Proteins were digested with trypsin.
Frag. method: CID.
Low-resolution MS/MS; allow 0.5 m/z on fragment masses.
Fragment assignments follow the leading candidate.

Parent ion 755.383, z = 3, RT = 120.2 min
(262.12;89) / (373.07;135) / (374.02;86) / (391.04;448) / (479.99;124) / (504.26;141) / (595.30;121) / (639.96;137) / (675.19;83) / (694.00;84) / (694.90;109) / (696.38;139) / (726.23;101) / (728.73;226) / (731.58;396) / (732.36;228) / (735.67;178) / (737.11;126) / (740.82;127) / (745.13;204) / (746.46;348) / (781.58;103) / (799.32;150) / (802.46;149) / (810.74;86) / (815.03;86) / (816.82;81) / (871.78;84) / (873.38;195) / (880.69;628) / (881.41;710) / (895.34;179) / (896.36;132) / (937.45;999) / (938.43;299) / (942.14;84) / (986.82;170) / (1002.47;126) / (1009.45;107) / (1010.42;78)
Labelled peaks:
mz,ion
262.12,y2
391.04,y3
504.26,y4
639.96,b10²⁺
696.38,b11²⁺
731.58,y6
802.46,y7
873.38,y8
881.41,b15²⁺
937.45,b16²⁺
1002.47,b17²⁺
Sequence: QFEM(ox)EELILELAAQVLEDK [fairly high, 90%]
PTMs: oxidation on M4; Monoisotopic mass: 2263.1294 Da; Matched intensity: 44%; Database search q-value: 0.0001